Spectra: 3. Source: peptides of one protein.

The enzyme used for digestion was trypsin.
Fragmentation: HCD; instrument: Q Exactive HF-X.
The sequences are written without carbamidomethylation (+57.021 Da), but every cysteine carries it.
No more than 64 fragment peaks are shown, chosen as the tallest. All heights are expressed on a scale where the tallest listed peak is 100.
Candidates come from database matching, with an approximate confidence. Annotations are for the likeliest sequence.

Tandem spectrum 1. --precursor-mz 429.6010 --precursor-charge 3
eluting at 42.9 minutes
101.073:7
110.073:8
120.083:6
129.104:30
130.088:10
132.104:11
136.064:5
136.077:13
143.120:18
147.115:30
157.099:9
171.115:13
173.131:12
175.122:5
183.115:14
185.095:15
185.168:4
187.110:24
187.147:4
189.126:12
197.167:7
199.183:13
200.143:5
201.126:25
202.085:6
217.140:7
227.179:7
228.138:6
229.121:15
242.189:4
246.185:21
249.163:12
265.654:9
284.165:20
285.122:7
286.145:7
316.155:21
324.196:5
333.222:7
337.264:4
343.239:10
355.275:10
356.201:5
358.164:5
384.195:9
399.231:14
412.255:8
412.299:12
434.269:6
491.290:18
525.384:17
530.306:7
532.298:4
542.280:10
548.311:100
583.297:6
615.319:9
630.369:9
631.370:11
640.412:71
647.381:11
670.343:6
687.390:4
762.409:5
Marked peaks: {"147.115": "y1 +K", "246.185": "y2 +V", "434.269": "y4 +TS", "491.290": "y5 +G", "548.311": "y6 +G", "647.381": "y7 +V", "324.196": "y7^2", "762.409": "y8 +D", "242.189": "b2 +KL", "355.275": "b3 +I", "412.299": "b4 +G", "525.384": "b5 +I", "640.412": "b6 +D", "129.104": "y1-18", "130.088": "y1-17", "530.306": "y6-18", "265.654": "y6-18^2", "337.264": "b3-18", "143.120": "int(IG-28)", "157.099": "int(VG)", "171.115": "int(IG)", "187.110": "int(SV)", "199.183": "int(LI-28)", "201.126": "int(ID-28)", "227.179": "int(LI)", "229.121": "int(ID)", "286.145": "int(GID)", "399.231": "int(IGID)"}
Ranking:
1. KLIGIDVGGTSVK: high, 99%

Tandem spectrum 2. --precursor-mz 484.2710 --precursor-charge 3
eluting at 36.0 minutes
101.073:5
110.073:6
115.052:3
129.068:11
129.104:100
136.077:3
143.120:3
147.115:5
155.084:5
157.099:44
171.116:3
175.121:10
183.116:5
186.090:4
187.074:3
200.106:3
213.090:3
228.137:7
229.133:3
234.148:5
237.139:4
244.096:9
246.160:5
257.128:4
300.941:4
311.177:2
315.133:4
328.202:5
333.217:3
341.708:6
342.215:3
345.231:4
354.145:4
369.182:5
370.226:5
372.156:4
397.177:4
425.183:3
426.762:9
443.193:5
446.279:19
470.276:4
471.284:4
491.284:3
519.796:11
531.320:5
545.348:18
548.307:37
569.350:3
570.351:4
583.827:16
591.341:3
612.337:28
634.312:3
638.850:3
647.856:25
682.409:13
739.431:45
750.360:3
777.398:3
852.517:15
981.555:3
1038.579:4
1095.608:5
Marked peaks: {"175.121": "y1 +R", "246.160": "y2 +A", "345.231": "y3 +V", "446.279": "y4 +T", "545.348": "y5 +V", "682.409": "y6 +H", "341.708": "y6^2", "739.431": "y7 +G", "852.517": "y8 +I", "426.762": "y8^2", "981.555": "y9 +E", "491.284": "y9^2", "1038.579": "y10 +G", "519.796": "y10^2", "1095.608": "y11 +G", "548.307": "y11^2", "583.827": "y12^2 +A", "612.337": "y13^2 +G", "647.856": "y14^2 +A", "157.099": "b2 +GV", "228.137": "b3 +A", "229.133": "y2-17", "328.202": "y3-17", "638.850": "y14-18^2", "129.104": "a2", "101.073": "int(AG-28)", "115.052": "int(GG)", "129.068": "int(AG)", "143.120": "int(VA-28)", "171.116": "int(VA)", "186.090": "int(GAG)", "187.074": "int(GE)", "200.106": "int(AGA)", "237.139": "int(HV)", "244.096": "int(GGE)", "257.128": "int(AGAG)", "315.133": "int(AGGE)", "110.073": "immonium H"}
Ranking:
1. GVAGAGGEIGHVTVAR: high, 99%

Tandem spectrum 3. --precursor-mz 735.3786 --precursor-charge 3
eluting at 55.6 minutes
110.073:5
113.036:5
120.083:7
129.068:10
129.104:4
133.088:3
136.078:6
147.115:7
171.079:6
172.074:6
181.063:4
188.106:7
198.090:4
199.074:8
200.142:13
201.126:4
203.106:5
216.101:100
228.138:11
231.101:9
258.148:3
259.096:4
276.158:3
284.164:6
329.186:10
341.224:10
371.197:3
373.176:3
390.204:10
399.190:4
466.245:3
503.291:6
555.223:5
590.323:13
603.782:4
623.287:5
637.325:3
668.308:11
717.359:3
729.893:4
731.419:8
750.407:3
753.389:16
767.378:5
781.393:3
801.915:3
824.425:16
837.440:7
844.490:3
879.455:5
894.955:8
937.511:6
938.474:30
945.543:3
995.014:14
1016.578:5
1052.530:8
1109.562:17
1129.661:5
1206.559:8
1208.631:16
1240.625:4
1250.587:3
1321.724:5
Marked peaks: {"147.115": "y1 +K", "276.158": "y2 +E", "390.204": "y3 +N", "503.291": "y4 +L", "590.323": "y5 +S", "753.389": "y6 +Y", "824.425": "y7 +A", "937.511": "y8 +I", "1109.562": "y10 +GD", "1208.631": "y11 +V", "1321.724": "y12 +I", "729.893": "y13^2 +H", "801.915": "y15^2 +GS", "837.440": "y16^2 +A", "894.955": "y17^2 +D", "938.474": "y18^2 +S", "995.014": "y19^2 +I", "216.101": "b2 +TN", "329.186": "b3 +I", "129.104": "y1-18", "258.148": "y2-18", "373.176": "y3-17", "198.090": "b2-18", "199.074": "b2-17", "399.190": "b4-17", "1250.587": "b13-17", "717.359": "b15-18^2", "188.106": "a2", "129.068": "int(AG)", "201.126": "int(IS)", "110.073": "immonium H", "136.078": "immonium Y"}
Ranking:
1. TNISDAGSHIVGDIAYSLNEK: high, 99%
Likely co-fragmented peptide: NLIIATGSTPIEIK, charge 2, m/z 735.44; its peaks: b2 228.138, b3 341.224, y8 844.490, y9 945.543, y10 1016.578, y11 1129.661

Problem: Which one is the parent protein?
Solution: Glucokinase (glcK, A0A1D2LU08, Brochothrix thermosphacta).

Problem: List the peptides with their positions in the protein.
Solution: KLIGIDVGGTSVK (4-16), TNISDAGSHIVGDIAYSLNEK (34-54), GVAGAGGEIGHVTVAR (156-171).

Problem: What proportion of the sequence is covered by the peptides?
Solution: The coverage comes to 50 of 321 residues, or 16%.